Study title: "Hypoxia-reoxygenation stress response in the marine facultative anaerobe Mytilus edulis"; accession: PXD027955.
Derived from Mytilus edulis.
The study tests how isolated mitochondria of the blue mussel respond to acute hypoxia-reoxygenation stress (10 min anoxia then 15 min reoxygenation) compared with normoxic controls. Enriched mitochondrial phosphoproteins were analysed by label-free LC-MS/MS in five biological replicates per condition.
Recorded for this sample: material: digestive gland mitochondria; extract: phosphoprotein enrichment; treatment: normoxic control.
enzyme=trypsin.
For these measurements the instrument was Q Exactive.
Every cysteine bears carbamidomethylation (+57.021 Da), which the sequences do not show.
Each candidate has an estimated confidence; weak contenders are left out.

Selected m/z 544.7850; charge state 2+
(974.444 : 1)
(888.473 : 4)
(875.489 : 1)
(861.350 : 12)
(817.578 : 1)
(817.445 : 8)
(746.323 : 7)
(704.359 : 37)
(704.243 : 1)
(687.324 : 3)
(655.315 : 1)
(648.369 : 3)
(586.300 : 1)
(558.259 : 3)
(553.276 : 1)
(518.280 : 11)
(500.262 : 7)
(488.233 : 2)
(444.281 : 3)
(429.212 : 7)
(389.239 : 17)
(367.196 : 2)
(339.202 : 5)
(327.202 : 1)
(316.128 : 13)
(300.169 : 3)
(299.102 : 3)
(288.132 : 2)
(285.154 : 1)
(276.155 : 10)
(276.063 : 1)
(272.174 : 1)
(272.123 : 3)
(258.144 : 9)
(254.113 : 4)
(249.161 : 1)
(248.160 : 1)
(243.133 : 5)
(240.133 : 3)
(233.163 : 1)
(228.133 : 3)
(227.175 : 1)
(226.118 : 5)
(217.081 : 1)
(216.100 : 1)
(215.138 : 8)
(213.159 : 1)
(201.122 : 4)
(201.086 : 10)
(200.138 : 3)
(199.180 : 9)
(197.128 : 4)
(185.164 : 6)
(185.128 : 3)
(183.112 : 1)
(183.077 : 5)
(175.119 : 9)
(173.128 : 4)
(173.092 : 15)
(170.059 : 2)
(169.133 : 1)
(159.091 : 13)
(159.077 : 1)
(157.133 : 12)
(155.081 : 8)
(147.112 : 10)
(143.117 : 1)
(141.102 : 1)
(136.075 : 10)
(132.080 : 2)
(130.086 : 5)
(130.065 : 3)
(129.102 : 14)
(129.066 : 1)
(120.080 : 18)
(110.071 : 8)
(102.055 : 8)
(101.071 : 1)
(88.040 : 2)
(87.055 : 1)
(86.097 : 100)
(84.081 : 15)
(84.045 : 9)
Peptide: EAAIWELEK (0.99)
Mods: none
Molecular formula: C50H77N11O16
Theoretical neutral mass: 1087.5550 Da
Species: Mytilus edulis
Neutral mass: 1087.555 Da
Residues whose order the peaks leave open: E1-A2
Assignments: {"immonium L/I": 86.097, "y5": 704.359, "y3": 389.239, "a2": 173.092, "immonium K-NH3": 84.081, "y1-H2O": 129.102, "immonium W": 159.091, "int(WE)": 316.128, "int(AI-CO)": 157.133, "y4": 518.280, "y2": 276.155, "b2": 201.086, "y1": 147.112, "immonium E-H2O": 84.045, "y2-H2O": 258.144, "a1": 102.055, "int(EL-CO)": 215.138, "y6": 817.445, "int(IWE)": 429.212, "b2-H2O": 183.077, "y1-NH3": 130.086, "int(EL)": 243.133, "y7": 888.473, "b3-H2O": 254.113, "int(AI)": 185.128, "int(IW)": 300.169, "b3": 272.123, "b4-H2O": 367.196, "int(WE-CO)": 288.132, "int(IW-CO)": 272.174, "b5-H2O": 553.276}